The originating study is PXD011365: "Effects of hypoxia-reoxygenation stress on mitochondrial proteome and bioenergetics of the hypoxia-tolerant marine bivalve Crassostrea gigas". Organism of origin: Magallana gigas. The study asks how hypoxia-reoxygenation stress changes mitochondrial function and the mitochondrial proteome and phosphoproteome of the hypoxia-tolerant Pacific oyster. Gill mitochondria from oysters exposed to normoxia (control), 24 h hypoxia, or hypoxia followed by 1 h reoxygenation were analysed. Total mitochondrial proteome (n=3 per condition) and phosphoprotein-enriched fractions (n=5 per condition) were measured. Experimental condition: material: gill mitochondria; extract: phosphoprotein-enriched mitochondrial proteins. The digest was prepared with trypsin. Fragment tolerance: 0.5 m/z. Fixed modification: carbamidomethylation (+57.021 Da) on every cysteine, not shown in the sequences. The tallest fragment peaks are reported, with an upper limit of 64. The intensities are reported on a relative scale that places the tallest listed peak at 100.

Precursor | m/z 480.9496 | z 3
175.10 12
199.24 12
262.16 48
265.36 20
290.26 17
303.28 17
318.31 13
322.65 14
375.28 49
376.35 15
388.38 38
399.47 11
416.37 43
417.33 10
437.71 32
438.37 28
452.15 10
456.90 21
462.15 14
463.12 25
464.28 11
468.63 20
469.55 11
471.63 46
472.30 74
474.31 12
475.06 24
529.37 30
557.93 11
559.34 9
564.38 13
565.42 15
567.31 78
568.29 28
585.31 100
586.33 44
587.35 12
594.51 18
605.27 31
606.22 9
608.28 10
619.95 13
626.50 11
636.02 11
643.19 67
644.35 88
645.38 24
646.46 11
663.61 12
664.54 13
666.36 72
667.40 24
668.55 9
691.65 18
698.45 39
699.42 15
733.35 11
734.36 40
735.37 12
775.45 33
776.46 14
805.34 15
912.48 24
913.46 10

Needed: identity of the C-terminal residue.
Arginine (R)

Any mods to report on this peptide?
None.

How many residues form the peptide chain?
Residue count: 12.

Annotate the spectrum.
- y1, 175.10
- y2, 303.28
- y3, 416.37
- y4, 529.37
- y4^2, 265.36
- y5, 644.35
- y6, 775.45
- y6^2, 388.38
- y7^2, 437.71
- y10^2, 594.51
- y11^2, 643.19
- b4, 438.37
- b5, 567.31
- b6, 666.36
- b7^2, 399.47
- b8, 912.48
- b8^2, 456.90
- precursor-18^3, 475.06
- y3 isotope, 417.33
- b5 isotope, 568.29
- y5 isotope, 645.38
- b6 isotope, 667.40
- y6 isotope, 776.46
- b8 isotope, 913.46

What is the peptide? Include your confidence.
RPALEVMDILKR (prob. 99%)

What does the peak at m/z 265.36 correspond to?
The identity of the m/z 265.36 peak is y4^2: the last 4 residues (ILKR), charge 2+.